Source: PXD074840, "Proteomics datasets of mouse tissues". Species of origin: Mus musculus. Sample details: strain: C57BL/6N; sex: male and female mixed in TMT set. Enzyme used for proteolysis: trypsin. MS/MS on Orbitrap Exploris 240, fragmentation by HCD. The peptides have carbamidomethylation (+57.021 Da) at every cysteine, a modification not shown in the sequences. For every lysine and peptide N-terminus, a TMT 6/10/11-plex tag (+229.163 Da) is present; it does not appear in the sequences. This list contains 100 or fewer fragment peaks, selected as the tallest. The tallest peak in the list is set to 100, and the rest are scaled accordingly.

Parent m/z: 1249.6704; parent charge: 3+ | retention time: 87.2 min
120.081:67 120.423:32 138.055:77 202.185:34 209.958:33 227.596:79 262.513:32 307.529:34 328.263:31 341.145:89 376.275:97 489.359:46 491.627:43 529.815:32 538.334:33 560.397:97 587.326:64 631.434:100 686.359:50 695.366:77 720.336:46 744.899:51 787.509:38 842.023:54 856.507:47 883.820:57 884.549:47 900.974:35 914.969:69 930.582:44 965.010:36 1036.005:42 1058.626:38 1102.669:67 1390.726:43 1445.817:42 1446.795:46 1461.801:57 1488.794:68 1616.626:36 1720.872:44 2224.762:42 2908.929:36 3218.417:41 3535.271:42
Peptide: KEAVGDDESVPENVLNFDDLTADALAALK
Posterior probability: 90%
Molecular formula: C156[13C]12H271N36[15N]3O56
Monoisotopic mass: 3745.9871 Da
Error: +0.6 ppm
Protein's organism: Mus musculus
Order taken from the database: K1-A3, V4-D6, E8-S9, P11-N13, V14-L20, T21-A22, D23-L25
Fragment matches: 631.434 (y4); 376.275 (y1); 560.397 (y3); 341.145 (int(PEN)); 695.366 (b9++); 914.969 (b13++); 1488.794 (b10); 120.081 (F immonium); 1102.669 (y9); 587.326 (b7++); 744.899 (b10++); 686.359 (b9-H2O++); 489.359 (y2); 930.582 (y7); 787.509 (b3); 1058.626 (b6); 529.815 (b6++)